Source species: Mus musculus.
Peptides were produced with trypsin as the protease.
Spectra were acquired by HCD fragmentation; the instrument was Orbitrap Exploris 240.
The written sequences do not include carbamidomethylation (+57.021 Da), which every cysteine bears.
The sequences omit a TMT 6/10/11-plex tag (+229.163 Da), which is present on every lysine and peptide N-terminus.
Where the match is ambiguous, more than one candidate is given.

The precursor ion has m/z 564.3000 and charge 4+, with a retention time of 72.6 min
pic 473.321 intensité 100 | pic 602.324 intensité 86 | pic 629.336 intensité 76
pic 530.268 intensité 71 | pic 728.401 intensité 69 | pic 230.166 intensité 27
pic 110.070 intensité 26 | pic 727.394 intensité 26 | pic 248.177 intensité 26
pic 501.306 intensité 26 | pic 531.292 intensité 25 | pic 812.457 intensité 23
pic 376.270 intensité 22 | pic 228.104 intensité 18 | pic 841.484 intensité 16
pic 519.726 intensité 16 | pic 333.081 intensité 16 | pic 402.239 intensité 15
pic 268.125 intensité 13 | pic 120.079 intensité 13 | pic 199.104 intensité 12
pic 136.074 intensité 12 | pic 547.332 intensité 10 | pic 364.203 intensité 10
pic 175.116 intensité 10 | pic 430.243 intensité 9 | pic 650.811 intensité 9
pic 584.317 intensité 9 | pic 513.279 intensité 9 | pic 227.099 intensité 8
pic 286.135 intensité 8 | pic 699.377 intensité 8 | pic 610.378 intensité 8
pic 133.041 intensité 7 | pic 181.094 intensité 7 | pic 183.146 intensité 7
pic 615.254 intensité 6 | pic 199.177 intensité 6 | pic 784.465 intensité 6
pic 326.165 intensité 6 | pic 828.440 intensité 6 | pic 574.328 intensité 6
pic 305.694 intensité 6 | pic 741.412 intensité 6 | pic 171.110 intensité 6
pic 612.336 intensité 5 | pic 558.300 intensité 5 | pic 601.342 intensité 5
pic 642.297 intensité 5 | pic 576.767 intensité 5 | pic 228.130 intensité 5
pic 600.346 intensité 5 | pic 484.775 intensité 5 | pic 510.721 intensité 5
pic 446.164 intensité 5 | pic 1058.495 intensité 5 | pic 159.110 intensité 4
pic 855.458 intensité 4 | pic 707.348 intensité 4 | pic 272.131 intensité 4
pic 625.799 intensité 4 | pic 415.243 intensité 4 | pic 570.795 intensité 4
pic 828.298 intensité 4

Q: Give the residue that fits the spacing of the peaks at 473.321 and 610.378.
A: Taking the difference yields 137.057, in agreement with histidine (H), residue mass 137.059.

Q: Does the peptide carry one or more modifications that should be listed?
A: No, nothing to report.

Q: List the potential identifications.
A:
* NADVVLLCGDLNMHPK, 99%

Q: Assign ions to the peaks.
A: y1 376.27, y2 473.32, y3 610.38, y3^2 305.69, y4 741.41, y5 855.46, y6^2 484.78, y8^2 570.80, y9^2 650.81, y10^2 707.35, b2 415.24, b3 530.27, b4 629.34, b5 728.40, b6 841.48, y9-17^2 642.30, a4 601.34, LN internal 228.13, ADV internal 286.14, CGD internal 333.08, LCGD internal 446.16, imm(H) 110.07, imm(C(cam)) 133.04, whole tag 230.17

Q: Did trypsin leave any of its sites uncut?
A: The peptide contains none.

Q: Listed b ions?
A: b2, b3, b4, b5 and b6.